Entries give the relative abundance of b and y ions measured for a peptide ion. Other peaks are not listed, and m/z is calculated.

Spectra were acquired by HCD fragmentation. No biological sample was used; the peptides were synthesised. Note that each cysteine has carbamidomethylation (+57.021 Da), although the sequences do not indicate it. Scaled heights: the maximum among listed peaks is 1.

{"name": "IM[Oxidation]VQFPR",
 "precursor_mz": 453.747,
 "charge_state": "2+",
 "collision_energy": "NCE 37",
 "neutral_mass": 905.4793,
 "mz": [175.12, 261.13, 272.17, 360.20, 419.24, 547.30, 646.37, 793.40],
 "intensity": [0.150, 0.230, 0.270, 0.030, 0.220, 0.450, 1.000, 0.100],
 "ion": ["y1", "b2", "y2", "b3", "y3", "y4", "y5", "y6"]}

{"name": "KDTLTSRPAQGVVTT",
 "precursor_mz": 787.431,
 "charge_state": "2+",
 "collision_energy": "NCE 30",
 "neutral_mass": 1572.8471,
 "mz": [221.11, 244.13, 320.18, 345.18, 458.26, 549.80, 559.31, 578.31, 627.84, 677.38, 727.90, 772.42, 802.44, 970.53, 1015.55, 1098.59, 1116.60, 1155.61, 1229.68, 1254.68, 1330.73, 1353.75, 1445.76],
 "intensity": [0.240, 0.160, 0.040, 0.060, 0.040, 0.040, 0.040, 0.190, 0.920, 1.000, 0.490, 0.050, 0.100, 0.070, 0.150, 0.080, 0.160, 0.060, 0.050, 0.230, 0.110, 0.170, 0.090],
 "ion": ["y2", "b2", "y3", "b3", "b4", "b10++", "b5", "b11++", "b12++", "b13++", "b14++", "y8", "b7", "b9", "y10", "b10", "y11", "b11", "y12", "b12", "y13", "b13", "y14"]}

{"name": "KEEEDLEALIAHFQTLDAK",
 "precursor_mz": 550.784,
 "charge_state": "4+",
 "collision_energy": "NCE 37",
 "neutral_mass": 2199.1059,
 "mz": [147.11, 218.15, 258.14, 333.18, 387.19, 446.26, 480.25, 515.77, 547.31, 572.31, 628.85, 631.26, 664.37, 675.37, 728.89, 744.34, 822.44, 873.38, 944.42, 959.49, 1030.53, 1143.62],
 "intensity": [0.290, 0.670, 0.120, 0.160, 0.070, 0.070, 0.450, 0.290, 0.130, 0.290, 0.130, 1.000, 0.170, 0.140, 0.050, 0.390, 0.440, 0.180, 0.130, 0.240, 0.260, 0.050],
 "ion": ["y1", "y2", "b2", "y3", "b3", "y4", "y8++", "y9++", "y5", "y10++", "y11++", "b5", "y12++", "y6", "y13++", "b6", "y7", "b7", "b8", "y8", "y9", "y10"]}

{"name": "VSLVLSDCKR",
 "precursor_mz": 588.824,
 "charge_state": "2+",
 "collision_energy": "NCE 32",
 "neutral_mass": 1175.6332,
 "mz": [175.12, 187.11, 300.19, 389.70, 399.26, 439.23, 463.24, 495.77, 539.29, 578.27, 665.30, 778.39, 877.46, 990.54, 1077.57],
 "intensity": [0.200, 0.130, 0.260, 0.130, 0.110, 0.130, 0.110, 0.170, 0.220, 0.100, 0.540, 1.000, 0.490, 0.120, 0.080],
 "ion": ["y1", "b2", "b3", "y6++", "b4", "y7++", "y3", "y8++", "y9++", "y4", "y5", "y6", "y7", "y8", "y9"]}

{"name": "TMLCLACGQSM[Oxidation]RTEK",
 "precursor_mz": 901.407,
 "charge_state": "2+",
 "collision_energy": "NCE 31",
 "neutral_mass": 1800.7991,
 "mz": [147.11, 233.10, 276.16, 346.18, 377.20, 506.21, 533.30, 556.74, 619.29, 648.81, 680.34, 690.33, 728.82, 767.37, 785.36, 850.88, 895.43, 952.45, 1112.48, 1183.52, 1296.60, 1456.63, 1569.72],
 "intensity": [0.114, 1.000, 0.057, 0.400, 0.057, 0.343, 0.143, 0.057, 0.114, 0.114, 0.057, 0.143, 0.343, 0.171, 0.457, 0.057, 0.057, 0.314, 0.543, 0.628, 0.257, 0.286, 0.086],
 "ion": ["y1", "b2", "y2", "b3", "y3", "b4", "y4", "y9++", "b5", "y11++", "y5", "b6", "y12++", "y6", "y13++", "y14++", "y7", "y8", "y9", "y10", "y11", "y12", "y13"]}

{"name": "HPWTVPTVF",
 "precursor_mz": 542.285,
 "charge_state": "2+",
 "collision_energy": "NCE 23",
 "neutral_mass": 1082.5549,
 "mz": [166.09, 235.12, 265.15, 359.69, 410.21, 459.75, 463.26, 522.25, 621.31, 718.37, 819.41, 918.48],
 "intensity": [1.000, 0.080, 0.270, 0.050, 0.120, 0.120, 0.320, 0.020, 0.520, 0.020, 0.780, 0.890],
 "ion": ["y1", "b2", "y2", "b6++", "b7++", "b8++", "y4", "b4", "b5", "b6", "b7", "b8"]}

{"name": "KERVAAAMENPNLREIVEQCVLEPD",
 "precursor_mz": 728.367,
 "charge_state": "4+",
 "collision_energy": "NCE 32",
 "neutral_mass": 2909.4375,
 "mz": [134.04, 231.10, 360.14, 363.72, 429.24, 493.76, 550.78, 570.63, 599.31, 608.32, 641.35, 684.36, 712.87, 726.43, 727.05, 780.39, 790.92, 855.44, 911.98, 961.52, 986.51, 1026.04, 1090.07, 1100.55, 1170.08, 1219.62],
 "intensity": [0.070, 1.000, 0.020, 0.010, 0.020, 0.040, 0.080, 0.020, 0.020, 0.050, 0.040, 0.080, 0.010, 0.010, 0.050, 0.060, 0.010, 0.040, 0.100, 0.170, 0.030, 0.140, 0.130, 0.020, 0.030, 0.040],
 "ion": ["y1", "y2", "y3", "b7++", "b8++", "b9++", "b10++", "b15+++", "b11++", "b16+++", "b17+++", "b18+++", "b13++", "b7", "b19+++", "b20+++", "b14++", "b15++", "b16++", "b17++", "b9", "b18++", "b19++", "b10", "b20++", "b21++"]}